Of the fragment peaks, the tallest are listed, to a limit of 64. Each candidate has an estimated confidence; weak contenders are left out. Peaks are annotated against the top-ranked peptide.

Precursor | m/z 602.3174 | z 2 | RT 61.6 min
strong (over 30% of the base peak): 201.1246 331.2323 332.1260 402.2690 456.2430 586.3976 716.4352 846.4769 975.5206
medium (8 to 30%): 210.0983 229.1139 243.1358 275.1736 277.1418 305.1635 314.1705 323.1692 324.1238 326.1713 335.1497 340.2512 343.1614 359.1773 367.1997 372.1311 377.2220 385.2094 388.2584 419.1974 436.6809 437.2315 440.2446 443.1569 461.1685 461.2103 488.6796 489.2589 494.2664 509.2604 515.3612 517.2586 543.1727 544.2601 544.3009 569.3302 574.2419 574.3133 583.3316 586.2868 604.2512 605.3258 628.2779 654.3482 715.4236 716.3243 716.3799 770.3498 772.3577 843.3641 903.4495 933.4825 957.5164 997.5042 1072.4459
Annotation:
* 201.1246 = a2+
* 229.1139 = b2+
* 314.1705 = EAL internal
* 331.2323 = y3+
* 332.1260 = MEA internal
* 385.2094 = EALA internal
* 402.2690 = y4+
* 461.1685 = EMEA internal
* 515.3612 = y5+
* 586.3976 = y6+
* 715.4236 = y7+
* 846.4769 = y8+
* 957.5164 = y9-H2O+
* 975.5206 = y9+
Top candidate: DLEMEALAALK, 99%
Precursor mass error: -1.2 ppm | Backbone bonds with an ion: 7 of 10 | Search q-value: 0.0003

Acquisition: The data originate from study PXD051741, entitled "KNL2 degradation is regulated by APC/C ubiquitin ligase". In terms of species, the sample is from Arabidopsis thaliana. Experimental condition: extract: IgG bead affinity purification, in-gel tryptic digest. Proteolysis: trypsin. The instrument in this experiment was maXis.